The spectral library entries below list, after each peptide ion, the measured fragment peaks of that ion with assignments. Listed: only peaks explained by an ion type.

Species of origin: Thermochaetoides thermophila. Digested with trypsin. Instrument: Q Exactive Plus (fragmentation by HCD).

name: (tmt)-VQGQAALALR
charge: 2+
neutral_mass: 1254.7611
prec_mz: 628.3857
Mz: [112.087,158.092,175.119,230.170,271.176,288.202,301.243,329.238,342.213,359.238,457.296,472.324,514.317,543.360,614.392,619.384,619.878,642.376,685.419,713.413,742.457,756.457,784.450,799.478,869.538,897.537,910.513,927.536,968.571,1081.646]
rel_int: [46,144,768,1000,157,47,362,494,127,71,250,50,63,66,129,88,190,277,40,334,71,43,849,373,49,447,122,837,531,209]
label: ["R-NH3 immonium","y1-NH3","y1","tag ion","y2-NH3","y2","a1","b1","y3-NH3","y3","b2","y4","b3","y5","y6","precursor-H2O^2+","precursor-NH3^2+","b4","a5","b5","y7","a6","b6","y8","a7","b7","y9-NH3","y9","b8","b9"]
Confidence: 0.99

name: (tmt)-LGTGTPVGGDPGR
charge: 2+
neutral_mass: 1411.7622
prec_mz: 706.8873
Mz: [155.081,158.092,175.118,230.170,232.140,311.181,312.166,315.258,329.192,343.253,400.274,426.197,473.329,501.323,558.344,631.396,641.379,659.391,754.383,827.520,855.517,912.533,969.553,1066.568,1070.521,1084.581]
rel_int: [11,13,110,155,15,14,78,34,1000,64,24,41,14,28,29,52,15,125,33,15,35,16,21,28,60,643]
label: ["int. PG","y1-NH3","y1","tag ion","y2","y3-H2O","y3-NH3","a1","y3","b1","b2","int. PVGGD","a3","b3","b4","a5","b5-H2O","b5","y8","a7","b7","b8","b9","b10-H2O","y12","b10"]
Confidence: 0.99

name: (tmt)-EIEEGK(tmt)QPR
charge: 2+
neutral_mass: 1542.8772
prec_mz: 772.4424
Mz: [175.118,230.170,272.170,331.216,359.211,407.756,444.301,472.294,544.329,593.342,601.336,636.860,730.381,763.441,763.932,814.510,943.549,1072.593,1168.651,1185.679,1272.710]
rel_int: [29,261,78,62,162,93,40,45,29,150,98,106,166,239,1000,189,163,145,29,168,87]
label: ["y1","tag ion","y2","a1","b1","y5^2+","a2","b2","int. EGK(tmt)","y8^2+","b3","b7^2+","b4","precursor-H2O^2+","precursor-NH3^2+","y5","y6","y7","y8-NH3","y8","b7"]
Confidence: 0.98

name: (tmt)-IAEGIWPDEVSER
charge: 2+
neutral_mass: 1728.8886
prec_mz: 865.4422
Mz: [158.091,159.091,175.118,213.085,217.081,230.169,304.161,315.258,342.127,343.253,374.166,391.193,414.290,441.195,490.261,515.337,543.332,600.354,619.302,685.443,713.438,814.353,831.382,856.445,856.945,871.519,899.518,1017.460,1111.594,1187.565,1240.637,1316.608,1339.702,1387.645]
rel_int: [70,170,477,88,57,1000,49,451,197,644,133,49,347,50,229,63,393,469,754,246,847,108,516,148,173,134,654,426,297,509,154,194,60,771]
label: ["y1-NH3","W immonium","y1","int. PD","int. SE","tag ion","y2","a1","int. PDE","b1","y3-NH3","y3","b2","int. PDEV","y4","a3","b3","b4","y5","a5","b5","y7-NH3","y7","precursor-H2O^2+","precursor-H2O^2+ isotope","a6","b6","y8","b8","y10","b9","y11","b10","y12"]
Confidence: 0.90

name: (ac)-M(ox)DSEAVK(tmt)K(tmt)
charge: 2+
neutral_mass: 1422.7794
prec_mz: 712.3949
Mz: [190.053,230.170,376.274,452.322,560.359,617.872,680.396,703.391,733.531,832.601,903.638,984.521]
rel_int: [12,60,32,40,134,30,1000,13,27,15,22,17]
label: ["b1","tag ion","y1","y4^2+","y6^2+","y7^2+","precursor-CH4SO^2+","precursor-H2O^2+","y2","y3","y4","b7-CH4SO"]
Confidence: 0.99